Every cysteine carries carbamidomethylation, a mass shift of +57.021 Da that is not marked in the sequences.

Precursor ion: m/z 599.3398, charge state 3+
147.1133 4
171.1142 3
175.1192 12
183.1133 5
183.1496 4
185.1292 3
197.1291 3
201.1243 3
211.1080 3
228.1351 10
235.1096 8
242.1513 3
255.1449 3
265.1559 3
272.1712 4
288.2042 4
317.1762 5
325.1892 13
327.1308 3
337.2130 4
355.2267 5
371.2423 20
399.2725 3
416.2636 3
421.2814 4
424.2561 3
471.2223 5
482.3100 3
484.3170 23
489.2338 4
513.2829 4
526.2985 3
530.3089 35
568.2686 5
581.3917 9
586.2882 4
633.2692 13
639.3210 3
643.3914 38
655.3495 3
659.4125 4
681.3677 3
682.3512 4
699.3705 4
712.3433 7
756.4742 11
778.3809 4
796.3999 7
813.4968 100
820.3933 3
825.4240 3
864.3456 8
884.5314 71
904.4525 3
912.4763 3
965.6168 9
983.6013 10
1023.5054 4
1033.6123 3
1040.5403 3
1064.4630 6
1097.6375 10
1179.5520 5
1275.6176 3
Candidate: LNSSSPLNVAGLLNQLR
How sure: near certain
Lower-ranked matches: n/a
Modifications: none
Formula: C77H134N24O25
Intensity explained: 64%
From protein: Armadillo repeat-containing protein 6 (g.28101, A0A1B6GV47)
Measured neutral mass: 1794.998 Da
Fragment assignments:
147.1133 4 unassigned
171.1142 3 internal VA
175.1192 12 y1
183.1133 5 unassigned
183.1496 4 unassigned
185.1292 3 unassigned
197.1291 3 unassigned
201.1243 3 unassigned
211.1080 3 b2-NH3
228.1351 10 b2
235.1096 8 unassigned
242.1513 3 internal QL
255.1449 3 unassigned
265.1559 3 unassigned
272.1712 4 unassigned
288.2042 4 y2
317.1762 5 unassigned
325.1892 13 internal PLN
327.1308 3 unassigned
337.2130 4 unassigned
355.2267 5 unassigned
371.2423 20 unassigned
399.2725 3 unassigned
416.2636 3 y3
421.2814 4 unassigned
424.2561 3 internal PLNV
471.2223 5 b5-H2O
482.3100 3 unassigned
484.3170 23 unassigned
489.2338 4 b5
513.2829 4 y4-NH3
526.2985 3 unassigned
530.3089 35 y4
568.2686 5 b6-H2O
581.3917 9 unassigned
586.2882 4 b6
633.2692 13 unassigned
639.3210 3 unassigned
643.3914 38 y5
655.3495 3 unassigned
659.4125 4 unassigned
681.3677 3 unassigned
682.3512 4 b7-NH3
699.3705 4 b7
712.3433 7 unassigned
756.4742 11 y6
778.3809 4 unassigned
796.3999 7 unassigned
813.4968 100 y7
820.3933 3 unassigned
825.4240 3 unassigned
864.3456 8 unassigned
884.5314 71 y8
904.4525 3 unassigned
912.4763 3 b9
965.6168 9 unassigned
983.6013 10 y9
1023.5054 4 b11-NH3
1033.6123 3 unassigned
1040.5403 3 b11
1064.4630 6 unassigned
1097.6375 10 y10
1179.5520 5 unassigned
1275.6176 3 unassigned

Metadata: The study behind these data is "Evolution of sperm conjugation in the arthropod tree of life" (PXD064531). Recorded for this sample: organism: Cuerna striata; material: spermatostyles (pooled from several males); extract: SDS-PAGE gel slice, in-gel tryptic digest; fraction: gel slice 3. Enzyme used for proteolysis: trypsin. Note that the instrument was Orbitrap Fusion Lumos.